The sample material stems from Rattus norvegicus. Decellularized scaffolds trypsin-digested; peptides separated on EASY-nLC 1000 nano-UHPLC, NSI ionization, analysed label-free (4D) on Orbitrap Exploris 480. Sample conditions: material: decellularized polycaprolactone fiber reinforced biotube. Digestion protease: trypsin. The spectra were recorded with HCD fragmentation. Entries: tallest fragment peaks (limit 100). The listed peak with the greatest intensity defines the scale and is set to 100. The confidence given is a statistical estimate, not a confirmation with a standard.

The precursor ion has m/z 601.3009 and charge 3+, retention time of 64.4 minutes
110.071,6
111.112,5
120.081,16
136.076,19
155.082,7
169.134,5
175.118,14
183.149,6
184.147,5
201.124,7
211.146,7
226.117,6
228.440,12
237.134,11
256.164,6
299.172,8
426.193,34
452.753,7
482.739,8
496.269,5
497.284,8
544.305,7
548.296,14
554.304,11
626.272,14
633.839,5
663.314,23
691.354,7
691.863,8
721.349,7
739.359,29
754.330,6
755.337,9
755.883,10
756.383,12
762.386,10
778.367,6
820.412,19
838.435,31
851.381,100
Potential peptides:
1. TPPSLENVLPQC(cam)YQR: 0.99
Modified residues: carbamidomethylation on C12
Precursor error: -1.1 ppm
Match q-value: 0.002
Protein match: Zinc transporter 7 (Slc30a7, Q5BJM8)
Organism: Rattus norvegicus
Neutral mass: 1800.881 Da
Order not fixed by the main ion series: T1-L5, E6-N7, C12-Q14
Assignments: y1 (175.12), y4 (626.27), y5 (754.33), y6 (851.38), y6++ (426.19), y7++ (482.74), b5 (496.27), b7 (739.36), b8 (838.44), b7-H2O (721.35), b8-H2O (820.41), int. LP-CO (183.15), int. SL (201.12), int. LP (211.15), int. PQ (226.12), imm(Y) (136.08)